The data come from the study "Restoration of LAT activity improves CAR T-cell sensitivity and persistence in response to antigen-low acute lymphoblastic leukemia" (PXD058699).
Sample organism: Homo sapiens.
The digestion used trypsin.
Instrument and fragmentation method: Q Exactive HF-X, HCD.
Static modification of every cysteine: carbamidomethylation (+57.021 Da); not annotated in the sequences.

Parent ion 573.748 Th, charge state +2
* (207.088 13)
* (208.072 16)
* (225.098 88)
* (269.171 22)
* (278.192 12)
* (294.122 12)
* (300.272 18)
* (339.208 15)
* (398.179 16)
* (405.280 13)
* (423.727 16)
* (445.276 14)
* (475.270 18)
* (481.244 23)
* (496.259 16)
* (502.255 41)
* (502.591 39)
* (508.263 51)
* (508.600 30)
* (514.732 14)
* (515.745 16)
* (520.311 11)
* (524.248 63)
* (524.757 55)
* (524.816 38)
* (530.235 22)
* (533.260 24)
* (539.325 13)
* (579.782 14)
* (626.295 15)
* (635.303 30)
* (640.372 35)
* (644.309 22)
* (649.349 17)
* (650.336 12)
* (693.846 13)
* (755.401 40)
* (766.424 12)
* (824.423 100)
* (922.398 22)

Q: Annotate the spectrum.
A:
y_8-H3PO4: 824.423
b_2: 225.098
precursor-H3PO4++: 524.757
y_7: 755.401
y_6: 640.372
y_9-H3PO4++: 481.244
y_9++: 530.235
y_8: 922.398
y_3: 339.208
y_5: 539.325
b_2-H2O: 207.088
b_3-H3PO4: 294.122

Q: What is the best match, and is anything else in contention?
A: SHS(+79.97)DTSIASR(+6.02)
Estimated probability: 0.99

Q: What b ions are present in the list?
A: b2.

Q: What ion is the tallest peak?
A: The peak at m/z 824.423 is y_8-H3PO4: the last 8 residues (SDTSIASR), charge 1+ after loss of phosphoric acid.

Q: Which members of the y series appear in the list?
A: y3, y5, y6, y7, y8 and y9.

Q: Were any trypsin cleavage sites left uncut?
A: Zero missed sites.